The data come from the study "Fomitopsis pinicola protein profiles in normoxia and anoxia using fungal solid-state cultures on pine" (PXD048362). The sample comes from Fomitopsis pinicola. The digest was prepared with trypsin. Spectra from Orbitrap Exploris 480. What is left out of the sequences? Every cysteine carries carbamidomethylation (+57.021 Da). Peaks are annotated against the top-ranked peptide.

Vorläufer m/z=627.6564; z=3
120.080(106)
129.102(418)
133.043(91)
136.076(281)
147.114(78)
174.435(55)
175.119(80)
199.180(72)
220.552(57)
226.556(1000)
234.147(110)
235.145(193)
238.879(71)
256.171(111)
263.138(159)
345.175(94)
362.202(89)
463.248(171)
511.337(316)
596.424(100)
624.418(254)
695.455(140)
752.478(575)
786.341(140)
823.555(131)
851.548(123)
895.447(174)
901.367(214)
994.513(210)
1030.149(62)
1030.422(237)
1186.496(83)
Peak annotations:
129.10 → y1-H2O
133.04 → C(cam) immonium
136.08 → Y immonium
147.11 → y1
234.15 → y2
256.17 → b4²⁺
345.18 → y3-NH3
362.20 → y3
463.25 → y4
511.34 → b4
596.42 → a5
624.42 → b5
695.46 → b6
752.48 → b7
786.34 → y6
823.56 → a8
851.55 → b8
901.37 → y7
1030.42 → y8
1186.50 → y10
Candidates:
1. RLLQLAGVEDCYTQSK, 99%
Modified residues: only the fixed ones; Theoretical neutral mass: 1879.9462 Da; Error: +0.6 ppm; Share of listed intensity explained: 63%; Measured neutral mass: 1879.947 Da; Stretches of unproven order: R1-Q4, C11-Y12